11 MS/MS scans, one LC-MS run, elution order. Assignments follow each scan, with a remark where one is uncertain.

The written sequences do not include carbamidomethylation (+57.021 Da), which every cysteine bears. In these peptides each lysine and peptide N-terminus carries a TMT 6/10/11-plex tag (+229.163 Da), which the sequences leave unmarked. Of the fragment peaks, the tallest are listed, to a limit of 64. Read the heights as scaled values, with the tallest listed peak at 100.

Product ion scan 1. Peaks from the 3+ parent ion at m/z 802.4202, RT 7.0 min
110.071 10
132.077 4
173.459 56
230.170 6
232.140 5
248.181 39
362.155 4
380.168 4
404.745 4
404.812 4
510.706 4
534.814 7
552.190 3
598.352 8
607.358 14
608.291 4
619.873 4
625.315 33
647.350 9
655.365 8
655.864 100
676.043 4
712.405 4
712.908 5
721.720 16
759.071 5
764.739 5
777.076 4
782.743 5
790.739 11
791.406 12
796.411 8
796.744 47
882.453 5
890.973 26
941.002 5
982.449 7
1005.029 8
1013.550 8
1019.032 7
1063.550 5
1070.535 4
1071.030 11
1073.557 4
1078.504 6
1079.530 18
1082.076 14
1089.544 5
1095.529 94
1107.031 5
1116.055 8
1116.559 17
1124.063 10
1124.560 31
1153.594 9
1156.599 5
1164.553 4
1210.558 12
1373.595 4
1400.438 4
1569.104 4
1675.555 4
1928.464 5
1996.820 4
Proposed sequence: NQHQTKN(+0.98)LNQDQQHGR, 0.90
PTMs: deamidation on N7 | Molecular formula: C93[13C]8H163N33[15N]2O33 | Neutral mass: 2404.239 Da
Marked peaks: {"imm H": 110.071, "whole tag": 230.170, "y2": 232.140, "b6²⁺": 598.352, "y5-NH3": 608.291, "y5": 625.315, "b7-NH3²⁺": 647.350, "b7²⁺": 655.864, "b8²⁺": 712.405, "b8²⁺ isotope": 712.908, "parent-H2O³⁺": 796.411, "parent-NH3³⁺": 796.744, "b11-NH3²⁺": 882.453, "b11²⁺": 890.973, "y8": 982.449, "b13²⁺": 1019.032, "y9-NH3": 1078.504, "y9": 1095.529, "y10": 1210.558}

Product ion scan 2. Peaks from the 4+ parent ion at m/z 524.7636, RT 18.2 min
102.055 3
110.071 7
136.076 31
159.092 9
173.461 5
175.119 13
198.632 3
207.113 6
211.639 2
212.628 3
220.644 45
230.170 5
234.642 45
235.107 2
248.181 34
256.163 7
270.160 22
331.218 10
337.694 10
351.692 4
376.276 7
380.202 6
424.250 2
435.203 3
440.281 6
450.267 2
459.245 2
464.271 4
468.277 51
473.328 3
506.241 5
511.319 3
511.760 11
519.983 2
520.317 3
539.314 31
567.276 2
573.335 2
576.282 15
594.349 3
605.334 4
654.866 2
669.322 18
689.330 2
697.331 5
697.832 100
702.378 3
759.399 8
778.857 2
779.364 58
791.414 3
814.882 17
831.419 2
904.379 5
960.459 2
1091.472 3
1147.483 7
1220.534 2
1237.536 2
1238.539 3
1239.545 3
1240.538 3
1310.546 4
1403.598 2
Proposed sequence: THAYGWESEAAMERAR via the M+2 peak, 0.30
Neutral mass: 2095.025 Da (M+2 peak)
Marked peaks: {"imm E": 102.055, "imm H": 110.071, "imm Y": 136.076, "imm W": 159.092, "y1": 175.119, "whole tag": 230.170, "b2²⁺": 234.642, "b3²⁺": 270.160, "b1": 331.218, "b4²⁺": 351.692, "b5²⁺": 380.202, "a2": 440.281, "b2-H2O": 450.267, "b2": 468.277, "a3": 511.319, "b3": 539.314, "b4": 702.378, "b5": 759.399}

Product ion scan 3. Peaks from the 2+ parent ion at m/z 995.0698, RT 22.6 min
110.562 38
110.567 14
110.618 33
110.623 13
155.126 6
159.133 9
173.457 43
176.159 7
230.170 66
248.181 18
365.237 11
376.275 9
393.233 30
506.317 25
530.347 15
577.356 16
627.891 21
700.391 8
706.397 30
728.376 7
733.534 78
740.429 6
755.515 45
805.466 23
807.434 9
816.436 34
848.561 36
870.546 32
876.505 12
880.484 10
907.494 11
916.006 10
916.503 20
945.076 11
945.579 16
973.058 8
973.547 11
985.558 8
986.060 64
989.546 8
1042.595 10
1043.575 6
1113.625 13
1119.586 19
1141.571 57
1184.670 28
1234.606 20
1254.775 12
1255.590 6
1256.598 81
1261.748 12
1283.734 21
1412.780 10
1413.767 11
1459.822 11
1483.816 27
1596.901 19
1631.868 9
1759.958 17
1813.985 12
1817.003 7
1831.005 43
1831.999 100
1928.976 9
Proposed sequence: YLAEVAAGDDKK with a sodium ion in place of a proton (+21.982 Da); the site is not settled, 0.90
Neutral mass: 1988.125 Da
Marked peaks: {"whole tag": 230.170, "a1": 365.237, "y1": 376.275, "b1": 393.233, "b2": 506.317, "b3": 577.356, "b4": 706.397, "y2": 733.534, "b5": 805.466, "b11²⁺": 807.434, "y3": 848.561, "b6": 876.505, "parent-H2O²⁺": 986.060, "y5": 1042.595, "y6": 1113.625, "b9": 1141.571, "y7": 1184.670, "b10": 1256.598, "y8": 1283.734, "y9": 1412.780, "y10": 1483.816, "y11": 1596.901}

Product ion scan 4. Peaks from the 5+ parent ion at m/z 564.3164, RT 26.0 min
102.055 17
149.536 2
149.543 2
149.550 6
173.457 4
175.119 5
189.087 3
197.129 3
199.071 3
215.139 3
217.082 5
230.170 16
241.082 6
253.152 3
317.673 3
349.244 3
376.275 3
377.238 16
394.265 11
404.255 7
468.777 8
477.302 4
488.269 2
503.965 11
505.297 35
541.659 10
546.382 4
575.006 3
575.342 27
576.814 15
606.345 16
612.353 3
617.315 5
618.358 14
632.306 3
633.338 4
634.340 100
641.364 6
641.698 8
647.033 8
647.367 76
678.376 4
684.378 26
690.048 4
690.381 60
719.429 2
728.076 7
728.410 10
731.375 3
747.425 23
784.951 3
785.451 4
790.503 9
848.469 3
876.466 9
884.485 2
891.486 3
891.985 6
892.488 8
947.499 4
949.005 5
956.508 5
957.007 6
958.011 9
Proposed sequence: FQELESETLKSEEFQKR via the M+2 peak, 0.99
PTMs: only the fixed ones | Molecular formula: C117[13C]12H206N27[15N]3O39 | Neutral mass: 2816.546 Da (M+2 peak)
Marked peaks: {"imm E": 102.055, "y1": 175.119, "internal ES-CO": 189.087, "internal TL-H2O": 197.129, "internal ES-H2O": 199.071, "internal TL": 215.139, "internal ES": 217.082, "whole tag": 230.170, "a1": 349.244, "b1": 377.238, "y4²⁺": 404.255, "y5²⁺": 468.777, "a2": 477.302, "b2-NH3": 488.269, "y8³⁺": 503.965, "b2": 505.297, "y9³⁺": 541.659, "y10³⁺": 575.342, "y7²⁺": 576.814, "a3": 606.345, "b3-NH3": 617.315, "y11³⁺": 618.358, "b3": 634.340, "y12³⁺": 647.367, "y13³⁺": 690.381, "a4": 719.429, "y14³⁺": 728.076, "y14³⁺ isotope": 728.410, "b4": 747.425, "a5": 848.469, "b5": 876.466}

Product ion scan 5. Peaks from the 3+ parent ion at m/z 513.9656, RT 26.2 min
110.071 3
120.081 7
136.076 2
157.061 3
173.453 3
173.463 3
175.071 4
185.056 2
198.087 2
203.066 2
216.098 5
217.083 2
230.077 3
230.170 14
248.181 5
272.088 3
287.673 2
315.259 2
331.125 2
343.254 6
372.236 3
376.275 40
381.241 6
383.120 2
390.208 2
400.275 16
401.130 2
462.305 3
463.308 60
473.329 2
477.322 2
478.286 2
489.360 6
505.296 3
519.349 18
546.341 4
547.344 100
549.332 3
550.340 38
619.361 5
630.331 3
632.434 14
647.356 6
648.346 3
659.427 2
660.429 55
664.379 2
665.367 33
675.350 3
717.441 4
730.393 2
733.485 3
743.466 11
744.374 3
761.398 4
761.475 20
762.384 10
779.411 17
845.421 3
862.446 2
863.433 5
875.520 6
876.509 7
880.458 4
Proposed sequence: LGFITNN(+0.98)SSK, 0.98
PTMs: deamidation on N7 | Molecular formula: C63[13C]8H116N14[15N]2O21 | Neutral mass: 1538.875 Da
Marked peaks: {"imm F": 120.081, "internal SS-H2O": 157.061, "internal SS": 175.071, "internal N(+0.98)S-H2O": 185.056, "internal TN-H2O": 198.087, "internal N(+0.98)S": 203.066, "internal TN": 216.098, "internal NN(+0.98)": 230.077, "whole tag": 230.170, "a1": 315.259, "internal TNN(+0.98)": 331.125, "b1": 343.254, "y1": 376.275, "y5²⁺": 390.208, "b2": 400.275, "y2": 463.308, "a3": 519.349, "b3": 547.344, "y3": 550.340, "a4": 632.434, "y4-H2O": 647.356, "y4-NH3": 648.346, "b4": 660.429, "y4": 665.367, "a5": 733.485, "b5-H2O": 743.466, "y5-H2O": 761.398, "b5": 761.475, "y5-NH3": 762.384, "y5": 779.411, "y6-H2O": 862.446, "y6-NH3": 863.433, "b6": 875.520, "y6": 880.458}

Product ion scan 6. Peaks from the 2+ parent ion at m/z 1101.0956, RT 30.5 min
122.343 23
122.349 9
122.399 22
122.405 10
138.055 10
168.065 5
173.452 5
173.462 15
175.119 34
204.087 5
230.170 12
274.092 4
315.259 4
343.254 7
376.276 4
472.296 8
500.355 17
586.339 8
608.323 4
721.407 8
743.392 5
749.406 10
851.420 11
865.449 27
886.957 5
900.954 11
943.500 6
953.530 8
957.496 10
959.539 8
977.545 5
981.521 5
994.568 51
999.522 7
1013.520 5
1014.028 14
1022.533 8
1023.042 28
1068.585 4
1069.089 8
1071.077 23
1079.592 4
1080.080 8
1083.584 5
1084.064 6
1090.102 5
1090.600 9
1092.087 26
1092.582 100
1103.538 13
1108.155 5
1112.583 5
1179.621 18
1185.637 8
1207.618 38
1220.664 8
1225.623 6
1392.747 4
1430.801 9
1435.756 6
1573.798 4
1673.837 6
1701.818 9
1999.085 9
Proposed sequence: not identified
Neutral mass: 2200.177 Da

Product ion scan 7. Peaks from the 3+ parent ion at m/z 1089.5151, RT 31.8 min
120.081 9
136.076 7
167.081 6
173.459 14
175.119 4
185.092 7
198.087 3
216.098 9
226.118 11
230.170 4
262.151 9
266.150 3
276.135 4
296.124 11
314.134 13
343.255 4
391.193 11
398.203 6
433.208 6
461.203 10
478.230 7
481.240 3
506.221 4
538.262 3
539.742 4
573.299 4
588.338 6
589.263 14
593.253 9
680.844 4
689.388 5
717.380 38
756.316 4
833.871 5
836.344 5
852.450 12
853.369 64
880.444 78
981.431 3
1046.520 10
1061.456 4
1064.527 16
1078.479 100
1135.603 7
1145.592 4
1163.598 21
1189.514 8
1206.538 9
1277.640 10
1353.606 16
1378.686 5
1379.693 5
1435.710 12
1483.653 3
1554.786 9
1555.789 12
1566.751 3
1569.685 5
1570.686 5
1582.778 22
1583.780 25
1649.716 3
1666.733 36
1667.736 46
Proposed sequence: LGGMEYPSVNTGFP(+15.99)SEFQPQPYSDESR via the M+2 peak, 0.90
PTMs: oxidation on P14 | Molecular formula: C141[13C]4H211N34[15N]O49S | Neutral mass: 3265.523 Da (M+2 peak)
Marked peaks: {"imm F": 120.081, "imm Y": 136.076, "internal PS-H2O": 167.081, "y1": 175.119, "internal PS": 185.092, "internal NT-H2O": 198.087, "internal NT": 216.098, "internal QP": 226.118, "whole tag": 230.170, "y2": 262.151, "internal FQ": 276.135, "b1": 343.255, "y3": 391.193, "internal PSVN": 398.203, "y4": 506.221, "y9²⁺": 539.742, "b4": 588.338, "y5": 593.253, "a5": 689.388, "b5": 717.380, "y6": 756.316, "y7-NH3": 836.344, "a6": 852.450, "y7": 853.369, "b6": 880.444, "y8": 981.431, "b8-H2O": 1046.520, "y9-NH3": 1061.456, "b8": 1064.527, "y9": 1078.479, "a9": 1135.603, "b9-H2O": 1145.592, "b9": 1163.598, "y10-NH3": 1189.514, "y10": 1206.538, "b10": 1277.640, "y11": 1353.606, "b11": 1378.686, "b11 isotope": 1379.693, "b12": 1435.710, "a13": 1554.786, "a13 isotope": 1555.789, "y13": 1569.685, "y13 isotope": 1570.686, "b13": 1582.778, "b13 isotope": 1583.780}

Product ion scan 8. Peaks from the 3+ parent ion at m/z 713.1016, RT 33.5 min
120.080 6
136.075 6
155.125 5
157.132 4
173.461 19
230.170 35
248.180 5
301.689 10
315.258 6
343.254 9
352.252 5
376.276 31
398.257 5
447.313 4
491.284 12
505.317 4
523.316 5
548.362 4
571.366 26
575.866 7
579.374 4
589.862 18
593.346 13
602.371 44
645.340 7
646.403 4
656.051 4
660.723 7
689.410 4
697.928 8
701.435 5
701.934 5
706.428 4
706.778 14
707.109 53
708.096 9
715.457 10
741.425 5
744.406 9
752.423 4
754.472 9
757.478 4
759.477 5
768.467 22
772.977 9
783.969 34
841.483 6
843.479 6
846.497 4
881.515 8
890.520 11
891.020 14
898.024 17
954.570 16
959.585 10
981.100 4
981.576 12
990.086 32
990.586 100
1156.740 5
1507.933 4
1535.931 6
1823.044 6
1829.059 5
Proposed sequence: LLDKVELMLPEK plus a sodium ion in place of a proton (+21.982 Da), site not determined, 0.90
Neutral mass: 2136.283 Da
Marked peaks: {"whole tag": 230.170, "y3²⁺": 301.689, "a1": 315.258, "b1": 343.254, "y1": 376.276, "y2": 505.317, "b3": 571.366, "b6²⁺": 589.862, "y3": 602.371, "b7²⁺": 646.403, "y4": 715.457, "b9²⁺": 768.467, "y9²⁺": 783.969, "y10²⁺": 841.483, "y5": 846.497, "b11²⁺": 881.515, "y11²⁺": 898.024, "y6": 959.585, "a9": 1507.933, "b9": 1535.931}

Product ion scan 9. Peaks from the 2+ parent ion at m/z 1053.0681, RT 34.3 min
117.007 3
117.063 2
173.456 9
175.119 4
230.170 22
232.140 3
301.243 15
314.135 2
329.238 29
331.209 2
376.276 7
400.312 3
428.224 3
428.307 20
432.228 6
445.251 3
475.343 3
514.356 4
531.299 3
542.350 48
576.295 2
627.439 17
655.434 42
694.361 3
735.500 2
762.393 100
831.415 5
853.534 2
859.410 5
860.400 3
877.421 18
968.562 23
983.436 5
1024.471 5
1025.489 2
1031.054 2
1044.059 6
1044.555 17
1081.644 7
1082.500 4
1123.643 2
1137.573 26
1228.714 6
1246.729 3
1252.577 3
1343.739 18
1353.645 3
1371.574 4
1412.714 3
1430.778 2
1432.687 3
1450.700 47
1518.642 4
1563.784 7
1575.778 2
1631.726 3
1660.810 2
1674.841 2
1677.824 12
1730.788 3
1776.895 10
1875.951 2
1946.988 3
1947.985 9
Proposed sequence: VVNLPTDLFN(+0.98)SVMNVGR, 0.99
PTMs: deamidation on N10 | Molecular formula: C90[13C]4H154N23[15N]O28S | Neutral mass: 2104.122 Da
Marked peaks: {"y1": 175.119, "whole tag": 230.170, "y2": 232.140, "a1": 301.243, "internal PTD": 314.135, "b1": 329.238, "y3": 331.209, "a2": 400.312, "y4-NH3": 428.224, "b2": 428.307, "y4": 445.251, "a3": 514.356, "b3": 542.350, "y5": 576.295, "a4": 627.439, "b4": 655.434, "y7": 762.393, "b6": 853.534, "y8-H2O": 859.410, "y8-NH3": 860.400, "y8": 877.421, "b7": 968.562, "parent-H2O²⁺": 1044.059, "parent-NH3²⁺": 1044.555, "b8": 1081.644, "y10": 1137.573, "b9": 1228.714, "b10": 1343.739, "y12": 1353.645, "b11": 1430.778, "y13-H2O": 1432.687, "y13": 1450.700, "y14": 1563.784, "y15-NH3": 1660.810, "y15": 1677.824, "y16": 1776.895}

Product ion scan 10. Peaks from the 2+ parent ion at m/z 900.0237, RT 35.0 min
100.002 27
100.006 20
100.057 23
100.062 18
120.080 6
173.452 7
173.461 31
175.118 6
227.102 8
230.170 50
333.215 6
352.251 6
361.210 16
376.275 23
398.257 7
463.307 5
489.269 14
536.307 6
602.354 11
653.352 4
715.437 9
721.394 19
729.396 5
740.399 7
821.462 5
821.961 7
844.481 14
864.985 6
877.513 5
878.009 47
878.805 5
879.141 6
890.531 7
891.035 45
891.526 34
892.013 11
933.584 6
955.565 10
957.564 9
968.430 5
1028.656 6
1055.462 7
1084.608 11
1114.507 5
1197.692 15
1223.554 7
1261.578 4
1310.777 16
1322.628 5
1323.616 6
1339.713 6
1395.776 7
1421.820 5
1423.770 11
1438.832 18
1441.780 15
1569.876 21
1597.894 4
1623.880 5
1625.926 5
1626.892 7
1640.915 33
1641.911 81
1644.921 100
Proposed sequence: MQLLEIITTEK, carrying a sodium ion in place of a proton (+21.982 Da) at an undetermined site, 0.90
Neutral mass: 1798.033 Da
Marked peaks: {"whole tag": 230.170, "a1": 333.215, "b1": 361.210, "y1": 376.275, "b2": 489.269, "b3": 602.354, "b4": 715.437, "y4": 729.396, "b5": 844.481, "y6": 955.565, "b6": 957.564, "y7": 1084.608, "y8": 1197.692, "y9": 1310.777, "a10": 1395.776, "y10-NH3": 1421.820, "b10": 1423.770, "y10": 1438.832}

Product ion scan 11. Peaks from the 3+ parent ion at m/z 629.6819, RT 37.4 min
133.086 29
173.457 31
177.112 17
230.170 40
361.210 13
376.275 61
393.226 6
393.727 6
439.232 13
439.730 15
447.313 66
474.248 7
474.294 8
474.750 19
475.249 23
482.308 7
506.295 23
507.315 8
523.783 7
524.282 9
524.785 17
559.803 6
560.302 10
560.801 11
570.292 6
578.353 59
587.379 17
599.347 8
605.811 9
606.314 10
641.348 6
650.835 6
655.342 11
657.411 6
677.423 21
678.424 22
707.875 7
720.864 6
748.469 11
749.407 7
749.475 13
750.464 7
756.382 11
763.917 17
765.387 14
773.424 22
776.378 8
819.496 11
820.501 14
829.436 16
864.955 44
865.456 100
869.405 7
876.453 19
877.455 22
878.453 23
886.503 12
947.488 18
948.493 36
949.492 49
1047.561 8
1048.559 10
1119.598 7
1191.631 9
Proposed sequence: unidentified
Neutral mass: 1886.024 Da

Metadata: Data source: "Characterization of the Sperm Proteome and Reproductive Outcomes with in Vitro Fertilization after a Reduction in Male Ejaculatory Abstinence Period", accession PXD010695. This sample is of Homo sapiens origin. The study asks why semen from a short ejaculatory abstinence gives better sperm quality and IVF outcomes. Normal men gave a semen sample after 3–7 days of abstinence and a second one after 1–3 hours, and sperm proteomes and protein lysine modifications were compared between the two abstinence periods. The sample: material: sperm from semen; clinical group: normal. Digestion was done with trypsin. MS instrument: Orbitrap Fusion | fragmentation: HCD.